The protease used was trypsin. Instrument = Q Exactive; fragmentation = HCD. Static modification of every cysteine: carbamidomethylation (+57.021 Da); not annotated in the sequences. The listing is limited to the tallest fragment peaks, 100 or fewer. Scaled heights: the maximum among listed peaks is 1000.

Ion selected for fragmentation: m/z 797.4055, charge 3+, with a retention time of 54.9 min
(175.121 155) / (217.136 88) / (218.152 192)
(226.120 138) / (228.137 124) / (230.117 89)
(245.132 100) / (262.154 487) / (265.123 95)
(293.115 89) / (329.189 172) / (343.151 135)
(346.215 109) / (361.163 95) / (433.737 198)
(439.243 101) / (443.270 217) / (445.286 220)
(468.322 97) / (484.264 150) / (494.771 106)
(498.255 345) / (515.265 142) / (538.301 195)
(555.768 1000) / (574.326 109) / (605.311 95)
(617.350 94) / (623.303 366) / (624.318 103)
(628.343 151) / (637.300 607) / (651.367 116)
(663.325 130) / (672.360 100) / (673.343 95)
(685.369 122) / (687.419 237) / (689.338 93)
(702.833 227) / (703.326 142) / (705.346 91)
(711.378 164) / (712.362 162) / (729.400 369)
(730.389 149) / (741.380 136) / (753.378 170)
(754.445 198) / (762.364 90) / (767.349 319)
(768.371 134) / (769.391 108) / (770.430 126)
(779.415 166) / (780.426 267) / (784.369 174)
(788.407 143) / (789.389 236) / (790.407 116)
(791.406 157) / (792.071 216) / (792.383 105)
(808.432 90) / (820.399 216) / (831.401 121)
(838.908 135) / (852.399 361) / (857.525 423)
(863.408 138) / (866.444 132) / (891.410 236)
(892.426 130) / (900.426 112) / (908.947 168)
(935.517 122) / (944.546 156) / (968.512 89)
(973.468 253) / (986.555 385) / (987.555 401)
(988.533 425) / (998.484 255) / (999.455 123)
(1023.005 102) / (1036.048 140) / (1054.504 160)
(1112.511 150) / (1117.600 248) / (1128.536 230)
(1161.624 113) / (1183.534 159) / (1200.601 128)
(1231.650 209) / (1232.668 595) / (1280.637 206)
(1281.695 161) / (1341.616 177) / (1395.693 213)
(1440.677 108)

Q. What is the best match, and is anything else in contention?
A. RGATELTHEDYMEGILEVQAK - 99%

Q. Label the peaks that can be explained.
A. 218.152 = y2, 346.215 = y3, 445.286 = y4, 574.326 = y5, 687.419 = y6, 857.525 = y8, 986.555 = y9, 1117.600 = y10, 1280.637 = y11, 1395.693 = y12, 831.401 = y14 2+, 515.265 = b5, 628.343 = b6, 729.400 = b7, 866.444 = b8, 433.737 = b8 2+, 498.255 = b9 2+, 555.768 = b10 2+, 637.300 = b11 2+, 702.833 = b12 2+, 767.349 = b13 2+, 852.399 = b15 2+, 908.947 = b16 2+, 973.468 = b17 2+, 1023.005 = b18 2+, 329.189 = y3-NH3, 689.338 = y12-H2O 2+, 711.378 = b7-H2O, 712.362 = b7-NH3, 900.426 = b16-NH3 2+, 791.406 = p-H2O 3+, 230.117 = internal GAT, 987.555 = y9 13C

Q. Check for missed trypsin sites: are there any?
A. The sequence shows 1: after R1.